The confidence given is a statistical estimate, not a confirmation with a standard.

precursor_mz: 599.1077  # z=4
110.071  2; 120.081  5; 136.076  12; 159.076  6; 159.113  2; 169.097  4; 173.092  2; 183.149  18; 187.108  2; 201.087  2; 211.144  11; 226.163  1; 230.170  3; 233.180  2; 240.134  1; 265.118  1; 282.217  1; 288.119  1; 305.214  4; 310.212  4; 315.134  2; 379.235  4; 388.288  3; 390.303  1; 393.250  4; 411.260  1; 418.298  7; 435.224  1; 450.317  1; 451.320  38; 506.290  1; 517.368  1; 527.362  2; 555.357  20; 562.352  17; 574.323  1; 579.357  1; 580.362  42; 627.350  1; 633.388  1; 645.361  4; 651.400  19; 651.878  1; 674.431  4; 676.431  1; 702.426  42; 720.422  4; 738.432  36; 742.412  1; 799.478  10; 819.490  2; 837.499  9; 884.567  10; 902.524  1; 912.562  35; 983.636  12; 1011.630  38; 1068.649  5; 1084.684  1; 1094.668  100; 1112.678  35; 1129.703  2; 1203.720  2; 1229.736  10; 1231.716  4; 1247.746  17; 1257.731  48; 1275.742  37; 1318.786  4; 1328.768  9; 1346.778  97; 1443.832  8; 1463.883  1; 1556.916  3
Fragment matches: imm. H (110.071), imm. F (120.081), imm. Y (136.076), internal SA (159.076), internal VS-CO (159.113), internal AP (169.097), internal AE-CO (173.092), internal PL-CO (183.149), internal VS (187.108), internal AE (201.087), internal PL (211.144), y1++ (226.163), internal TY (265.118), internal SAE (288.119), intact tag (305.214), internal PLV (310.212), a1 (390.303), internal PLVT (411.260), b1 (418.298), internal VTYA (435.224), y1 (451.320), a2 (527.362), b2 (555.357), y2-H2O (562.352), internal PLVTY (574.323), y2 (580.362), y3-H2O (633.388), internal PLVTYA (645.361), y3 (651.400), a3 (674.431), b3 (702.426), y4-H2O (720.422), y4 (738.432), b4 (799.478), y5-H2O (819.490), y5 (837.499), a5 (884.567), b5 (912.562), a6 (983.636), b6 (1011.630), a7 (1084.684), b7-H2O (1094.668), b7 (1112.678), a8 (1247.746), b8-H2O (1257.731), b8 (1275.742), a9 (1318.786), b9-H2O (1328.768), b9 (1346.778), b10 (1443.832), b11 (1556.916)
First choice: (tmtpro)-IHFPLVTYAPIVSAEK(tmtpro) (prob. 99%)
Mods: a TMTpro tag on the N-terminus and a TMTpro tag on K16 | Precursor mass error: +0.1 ppm | Matched intensity: 93% | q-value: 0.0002 | Order taken from the database: none

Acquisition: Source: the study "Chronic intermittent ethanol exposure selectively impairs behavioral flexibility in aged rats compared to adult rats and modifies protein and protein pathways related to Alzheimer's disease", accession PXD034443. organism=Rattus norvegicus. Experimental condition: material: hippocampus; time: young adult (8 weeks old at start); tmt mix: ethanol gavage and water gavage rats; fraction: 22. The digest was prepared with trypsin. Spectrometer: Q Exactive HF.